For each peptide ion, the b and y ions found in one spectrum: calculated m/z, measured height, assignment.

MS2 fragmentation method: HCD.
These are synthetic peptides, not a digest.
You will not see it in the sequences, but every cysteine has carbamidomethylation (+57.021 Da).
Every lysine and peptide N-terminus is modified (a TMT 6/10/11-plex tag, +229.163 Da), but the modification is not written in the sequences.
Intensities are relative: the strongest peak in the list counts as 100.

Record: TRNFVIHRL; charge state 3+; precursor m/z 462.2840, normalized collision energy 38
132.102	8	y1
213.135	3	y3^2
244.163	19	b2^2
269.677	4	y4^2
288.203	8	y2
301.185	9	b3^2
331.218	6	b1
374.719	13	b4^2
424.253	42	b5^2
425.262	100	y3
480.795	32	b6^2
538.346	45	y4
549.325	30	b7^2
637.414	17	y5
748.430	3	b4
784.483	4	y6
847.499	7	b5
898.526	5	y7
960.583	10	b6

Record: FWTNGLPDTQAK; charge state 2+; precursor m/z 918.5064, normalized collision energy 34
376.276	40	y1
377.239	70	b1
444.753	2	y6^2
447.313	28	y2
563.318	32	b2
575.371	11	y3
664.366	18	b3
676.419	53	y4
730.391	2	y11^2
778.409	15	b4
791.446	5	y5
835.430	33	b5
888.499	100	y6
948.514	50	b6
1001.583	5	y7
1058.604	12	y8
1160.594	17	b8
1172.647	10	y9
1261.641	2	b9
1273.695	12	y10
1389.700	3	b10
1459.774	8	y11
1460.737	6	b11

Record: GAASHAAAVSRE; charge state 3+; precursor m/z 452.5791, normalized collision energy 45
148.060	2	y1
287.192	10	b1
327.182	21	b5^2
358.229	41	b2
362.701	8	b6^2
391.194	6	y3
398.219	5	b7^2
429.266	77	b3
490.262	7	y4
516.298	100	b4
561.299	13	y5
632.336	23	y6
653.357	1	b5
703.373	19	y7

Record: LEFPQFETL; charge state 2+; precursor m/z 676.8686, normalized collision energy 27
132.102	8	y1
233.150	51	y2
343.254	2	b1
362.192	5	y3
472.297	9	b2
509.261	4	y4
619.365	57	b3
716.418	4	b4
734.372	6	y6
844.477	100	b5
991.545	29	b6
1120.588	41	b7
1221.635	2	b8

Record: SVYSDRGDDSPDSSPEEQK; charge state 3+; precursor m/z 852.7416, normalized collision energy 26
317.202	8	b1
376.276	15	y1
416.271	7	b2
430.240	10	y5^2
469.251	6	b6^2
473.756	1	y6^2
497.761	1	b7^2
504.334	15	y2
555.275	25	b8^2
579.334	6	b3
612.788	100	b9^2
623.312	2	y9^2
633.377	14	y3
656.304	8	b10^2
666.366	3	b4
704.831	1	b11^2
762.344	51	b12^2
781.393	15	b5
805.860	5	b13^2
849.376	8	b14^2
859.472	28	y5
888.416	12	y14^2
946.504	6	y6
962.424	5	b16^2
989.445	1	y16^2
1026.945	5	b17^2
1033.536	27	y7
1070.977	3	y17^2
1090.974	3	b18^2
1109.542	2	b8
1120.511	2	y18^2
1148.563	3	y8
1224.569	7	b9
1245.616	6	y9
1311.601	1	b10
1332.648	19	y10
1447.675	4	y11
1523.681	3	b12
1619.723	1	y13
1697.745	1	b14

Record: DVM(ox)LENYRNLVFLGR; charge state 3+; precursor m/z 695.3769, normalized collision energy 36
175.119	85	y1
232.140	27	y2
345.197	56	b1
444.266	44	b2
487.798	7	y8^2
492.293	58	y4
569.330	18	y9^2
591.361	42	y5
626.352	100	y10^2
633.821	5	b8^2
704.445	31	y6
747.415	45	y12^2
796.919	27	b11^2
818.488	80	y7
820.932	4	y13^2
833.428	18	b5
870.453	27	b12^2
926.995	5	b13^2
947.471	15	b6
955.506	15	b14^2

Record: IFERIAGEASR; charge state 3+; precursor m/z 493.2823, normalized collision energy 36
175.119	85	y1
262.151	7	y2
295.648	3	y6^2
333.188	63	y3
343.254	47	b1
388.237	78	b4^2
430.241	62	y8^2
444.779	4	b5^2
462.231	16	y4
480.297	7	b6^2
490.323	60	b2
494.762	4	y9^2
508.808	18	b7^2
519.252	96	y5
568.296	41	y10^2
573.329	97	b8^2
590.289	100	y6
608.848	46	b9^2
619.365	43	b3
652.364	54	b10^2
703.373	50	y7
988.517	3	y9